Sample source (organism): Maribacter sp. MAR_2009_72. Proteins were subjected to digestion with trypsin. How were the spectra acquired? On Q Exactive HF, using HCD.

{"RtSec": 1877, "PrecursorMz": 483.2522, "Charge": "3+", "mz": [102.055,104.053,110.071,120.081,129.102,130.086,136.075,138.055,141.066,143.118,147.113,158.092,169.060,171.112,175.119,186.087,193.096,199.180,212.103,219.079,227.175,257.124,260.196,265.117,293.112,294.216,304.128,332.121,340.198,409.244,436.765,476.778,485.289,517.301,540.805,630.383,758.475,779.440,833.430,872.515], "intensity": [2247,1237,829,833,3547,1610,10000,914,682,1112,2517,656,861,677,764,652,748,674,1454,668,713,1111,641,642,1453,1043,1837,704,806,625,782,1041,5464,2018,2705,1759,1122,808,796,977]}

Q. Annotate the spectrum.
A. 147.113 [y1], 260.196 [y2], 517.301 [y4], 630.383 [y5], 758.475 [y6], 872.515 [y7], 436.765 [y7^2], 485.289 [y8^2], 129.102 [y1-18], 130.086 [y1-17], 476.778 [y8-17^2], 540.805 [y9-18^2], 169.060 [b2-18], 332.121 [b3-18], 102.055 [a1], 212.103 [internal PN], 265.117 [internal YE-28], 293.112 [internal YE], 340.198 [internal PNK], 136.075 [Imm-Y]

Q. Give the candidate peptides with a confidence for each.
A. EGYEPNKIEQIK (99%)